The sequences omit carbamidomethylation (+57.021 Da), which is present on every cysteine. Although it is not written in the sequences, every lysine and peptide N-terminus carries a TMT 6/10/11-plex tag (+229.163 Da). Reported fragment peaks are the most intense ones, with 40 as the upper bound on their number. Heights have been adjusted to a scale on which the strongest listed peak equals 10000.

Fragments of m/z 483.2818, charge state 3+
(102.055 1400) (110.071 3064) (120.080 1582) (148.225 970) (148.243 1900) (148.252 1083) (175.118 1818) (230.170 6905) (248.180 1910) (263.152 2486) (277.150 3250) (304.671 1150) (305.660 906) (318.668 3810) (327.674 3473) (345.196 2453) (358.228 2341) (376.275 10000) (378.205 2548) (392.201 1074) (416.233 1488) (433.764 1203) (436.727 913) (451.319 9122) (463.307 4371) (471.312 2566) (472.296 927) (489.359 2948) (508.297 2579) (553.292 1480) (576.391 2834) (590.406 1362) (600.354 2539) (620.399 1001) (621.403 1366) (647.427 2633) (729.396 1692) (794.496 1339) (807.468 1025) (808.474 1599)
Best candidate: DAHTFALSK [confident]
PTMs: only the fixed ones; Chemical formula: C60[13C]8H108N14[15N]2O18; Backbone bonds with an ion: 8 of 8; Taxon: Felis catus; Residues the ladder does not order: none
Peaks accounted for: y1 at 376.275, y2 at 463.307, y3 at 576.391, y4 at 647.427, y5 at 794.496, b1 at 345.196, b2 at 416.233, b3 at 553.292, b3(2+) at 277.150, b4(2+) at 327.674, b6(2+) at 436.727, b4-18(2+) at 318.668, b5-18(2+) at 392.201, Imm-H at 110.071, Imm-F at 120.080, tag ion at 230.170

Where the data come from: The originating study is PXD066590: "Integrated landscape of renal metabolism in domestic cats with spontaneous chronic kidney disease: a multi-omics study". Material from Felis catus was analysed. Experimental condition: material: kidney cortex. Proteolytic enzyme: trypsin. For these measurements the instrument was Orbitrap Fusion Lumos.